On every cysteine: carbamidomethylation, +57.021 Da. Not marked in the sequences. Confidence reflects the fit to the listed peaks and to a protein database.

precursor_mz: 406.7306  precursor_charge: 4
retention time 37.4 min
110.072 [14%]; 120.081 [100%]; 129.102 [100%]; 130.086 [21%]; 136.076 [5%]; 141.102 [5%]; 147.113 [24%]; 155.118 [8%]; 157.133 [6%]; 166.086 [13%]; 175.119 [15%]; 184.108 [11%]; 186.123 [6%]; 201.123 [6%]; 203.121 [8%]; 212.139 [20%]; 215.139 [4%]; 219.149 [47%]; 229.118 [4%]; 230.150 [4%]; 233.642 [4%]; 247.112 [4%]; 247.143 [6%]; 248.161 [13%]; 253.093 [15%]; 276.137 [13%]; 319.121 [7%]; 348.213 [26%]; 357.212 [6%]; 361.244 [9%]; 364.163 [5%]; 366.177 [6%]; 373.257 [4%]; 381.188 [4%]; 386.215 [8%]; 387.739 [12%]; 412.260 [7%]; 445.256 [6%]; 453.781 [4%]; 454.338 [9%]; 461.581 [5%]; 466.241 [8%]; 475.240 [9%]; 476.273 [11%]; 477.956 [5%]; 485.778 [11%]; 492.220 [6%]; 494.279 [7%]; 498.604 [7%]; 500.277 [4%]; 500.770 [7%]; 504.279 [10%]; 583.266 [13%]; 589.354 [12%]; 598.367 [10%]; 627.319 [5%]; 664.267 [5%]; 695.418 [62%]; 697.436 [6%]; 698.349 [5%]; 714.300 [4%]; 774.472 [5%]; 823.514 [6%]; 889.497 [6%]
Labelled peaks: y1 +K = 147.11 | y2 +T = 248.16 | y3 +L = 361.24 | y4 +D = 476.27 | y5 +L = 589.35 | y7 +GK = 774.47 | y7^2 = 387.74 | y8 +N(+0.98) = 889.50 | y8^2 = 445.26 | y12^3 = 461.58 | y13^3 +K = 504.28 | b3 +IKD = 357.21 | b5^3 +HL = 203.12 | y1-H2O = 129.10 | y1-NH3 = 130.09 | y2-H2O = 230.15 | y9-H2O^2 = 500.28 | y9-NH3^2 = 500.77 | internal DHL = 366.18 | internal KDH = 381.19 | Imm-H = 110.07
Interpretation: IKDHLQN(+0.98)GKLDLTK
Certainty: 0.99
Mods: deamidation on N7; Calculated mass: 1622.8992 Da; Precursor mass error: -3.6 ppm; Share of listed intensity explained: 35%; Neutral mass: 1622.893 Da; Residues the ladder does not order: H4-L5, G8-K9

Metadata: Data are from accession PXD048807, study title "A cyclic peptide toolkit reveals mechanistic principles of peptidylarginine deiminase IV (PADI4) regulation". The sample derives from Mus musculus. The study develops cyclic peptide modulators of the citrullinating enzyme PADI4. A biotinylated inert PADI4 binder (bio-PADI4_7) or its scrambled control was used to pull down PADI4 and its interacting proteins from mouse embryonic stem cells stably expressing human PADI4. The cells were grown in serum medium or in KSR/2i medium, which activates PADI4, in triplicate. Conditions of this sample: strain: E14 mouse embryonic stem cells; material: cell lysate; genotype: stable expression of human PADI4; extract: cyclic peptide pull-down. Protease: trypsin. Which instrument and fragmentation? Q Exactive and HCD.